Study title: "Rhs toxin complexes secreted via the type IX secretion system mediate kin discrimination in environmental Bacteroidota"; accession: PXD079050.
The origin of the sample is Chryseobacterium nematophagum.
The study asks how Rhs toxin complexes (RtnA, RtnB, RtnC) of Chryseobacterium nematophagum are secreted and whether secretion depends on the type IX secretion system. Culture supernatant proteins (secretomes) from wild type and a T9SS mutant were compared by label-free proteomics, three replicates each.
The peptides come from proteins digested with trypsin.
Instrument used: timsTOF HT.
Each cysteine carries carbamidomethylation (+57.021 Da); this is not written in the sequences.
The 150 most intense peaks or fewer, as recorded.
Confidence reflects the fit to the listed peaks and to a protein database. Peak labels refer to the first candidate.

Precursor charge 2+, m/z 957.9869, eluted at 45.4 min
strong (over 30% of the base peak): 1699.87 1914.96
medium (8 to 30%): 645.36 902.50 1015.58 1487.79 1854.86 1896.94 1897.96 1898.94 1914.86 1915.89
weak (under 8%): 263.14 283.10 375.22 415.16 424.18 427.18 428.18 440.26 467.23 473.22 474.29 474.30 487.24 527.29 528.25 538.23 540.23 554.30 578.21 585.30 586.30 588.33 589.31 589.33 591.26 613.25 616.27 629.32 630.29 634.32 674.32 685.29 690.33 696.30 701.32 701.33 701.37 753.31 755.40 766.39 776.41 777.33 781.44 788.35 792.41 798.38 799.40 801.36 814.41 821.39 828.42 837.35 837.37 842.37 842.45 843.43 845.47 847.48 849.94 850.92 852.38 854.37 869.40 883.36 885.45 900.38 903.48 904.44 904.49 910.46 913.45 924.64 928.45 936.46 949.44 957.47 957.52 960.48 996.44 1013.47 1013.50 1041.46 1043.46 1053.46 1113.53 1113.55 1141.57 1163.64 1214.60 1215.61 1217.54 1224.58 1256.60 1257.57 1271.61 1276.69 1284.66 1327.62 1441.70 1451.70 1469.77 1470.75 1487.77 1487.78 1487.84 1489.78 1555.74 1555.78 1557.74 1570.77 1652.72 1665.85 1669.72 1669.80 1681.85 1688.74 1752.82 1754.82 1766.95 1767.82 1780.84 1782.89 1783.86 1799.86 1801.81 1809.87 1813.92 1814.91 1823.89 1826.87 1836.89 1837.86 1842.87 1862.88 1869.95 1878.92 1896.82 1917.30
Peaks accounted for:
375.22,y3
424.18,NPN[Deamidated]P internal
473.22,PNNF internal
474.29,y4
538.23,PN[Deamidated]PNN internal
586.30,PNNFL internal
588.33,y5
589.33,y5 iso1
645.36,y6
685.29,PN[Deamidated]PNNF internal
753.31,b7
845.47,y8
883.36,b8-NH3
885.45,y9-NH3
900.38,b8
902.50,y9
996.44,b9-NH3
1013.47,b9
1015.58,y10
1053.46,b10-NH3
1276.69,y12
1327.62,b13
1441.70,b14
1469.77,y14-H2O
1470.75,y14-NH3
1487.79,y14
1669.80,b16
1681.85,y16-H2O
1699.87,y16
1813.92,y17
1914.96,precursor
Peptide call: TNPN[Deamidated]PNNFLGTVGNVEVK
Confidence in the match: 0.75
Also possible: TN[Deamidated]PNPNNFLGTVGNVEVK (confidence 0.20)
Same sequence; the site is what is uncertain.
Protein: Uncharacterized protein (D1632_11755, A0A3M7L6F0) | Location: 125-142 | Protein's organism: Chryseobacterium nematophagum | Neutral mass: 1913.959 Da